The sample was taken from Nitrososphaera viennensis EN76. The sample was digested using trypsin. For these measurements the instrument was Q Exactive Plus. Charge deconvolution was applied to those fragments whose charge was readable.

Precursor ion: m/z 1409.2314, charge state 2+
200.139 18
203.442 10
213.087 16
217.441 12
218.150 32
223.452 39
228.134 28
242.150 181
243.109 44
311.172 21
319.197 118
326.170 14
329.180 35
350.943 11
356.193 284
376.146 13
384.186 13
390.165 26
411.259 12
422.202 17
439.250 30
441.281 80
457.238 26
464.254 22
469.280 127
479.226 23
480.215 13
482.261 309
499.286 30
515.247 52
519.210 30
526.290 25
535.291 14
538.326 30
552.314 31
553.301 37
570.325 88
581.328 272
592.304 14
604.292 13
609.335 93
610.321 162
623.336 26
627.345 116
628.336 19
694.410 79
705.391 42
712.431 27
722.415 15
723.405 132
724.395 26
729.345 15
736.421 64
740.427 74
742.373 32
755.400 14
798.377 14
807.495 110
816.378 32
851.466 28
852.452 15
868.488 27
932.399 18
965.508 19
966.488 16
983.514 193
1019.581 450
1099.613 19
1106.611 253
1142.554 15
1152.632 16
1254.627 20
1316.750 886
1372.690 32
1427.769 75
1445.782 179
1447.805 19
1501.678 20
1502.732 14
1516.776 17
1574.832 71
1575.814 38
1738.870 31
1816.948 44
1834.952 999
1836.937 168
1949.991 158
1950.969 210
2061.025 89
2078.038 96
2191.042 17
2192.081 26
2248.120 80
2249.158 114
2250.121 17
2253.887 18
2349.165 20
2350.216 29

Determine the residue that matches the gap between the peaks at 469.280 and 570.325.
For a gap of 101.045, the match is threonine (T), with residue mass 101.048.

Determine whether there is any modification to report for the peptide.
Nope.

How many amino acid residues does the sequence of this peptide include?
25 residues.

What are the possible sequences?
IQNLTGLQDPYEEPLSPDLIVYTAK
Reliability: 99%

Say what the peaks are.
200.139 y2-H2O+ | 213.087 int. DP | 218.150 y2+ | 228.134 int. NL | 242.150 b2+ | 243.109 int. QN | 311.172 int. NLT-H2O | 319.197 y3+ | 326.170 int. PDL | 329.180 int. NLT | 356.193 b3+ | 390.165 int. PYE | 441.281 a4+ | 457.238 int. QNLT | 464.254 y4-H2O+ | 469.280 b4+ | 482.261 y4+ | 519.210 int. PYEE | 538.326 int. PDLIV | 552.314 b5-H2O+ | 553.301 b5-NH3+ | 570.325 b5+ | 581.328 y5+ | 609.335 b6-H2O+ | 610.321 b6-NH3+ | 623.336 int. PLSPDL | 627.345 b6+ | 694.410 y6+ | 712.431 a7+ | 722.415 b7-H2O+ | 723.405 y13++ | 729.345 int. PYEEPL | 740.427 b7+ | 807.495 y7+ | 851.466 b8-NH3+ | 868.488 b8+ | 965.508 b9-H2O+ | 966.488 b9-NH3+ | 983.514 b9+ | 1019.581 y9+ | 1106.611 y10+ | 1316.750 y12+ | 1372.690 b12+ | 1427.769 y13-H2O+ | 1445.782 y13+ | 1574.832 y14+ | 1816.948 y16-H2O+ | 1834.952 y16+ | 1949.991 y17+ | 2061.025 y18-NH3+ | 2078.038 y18+ | 2248.120 y20+ | 2349.165 y21+

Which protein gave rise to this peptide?
Adenylyl-sulfate kinase (cysC, A0A060HMS6), residues 137 to 161.

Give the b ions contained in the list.
b2, b3, b4, b5, b6, b7, b8, b9 and b12.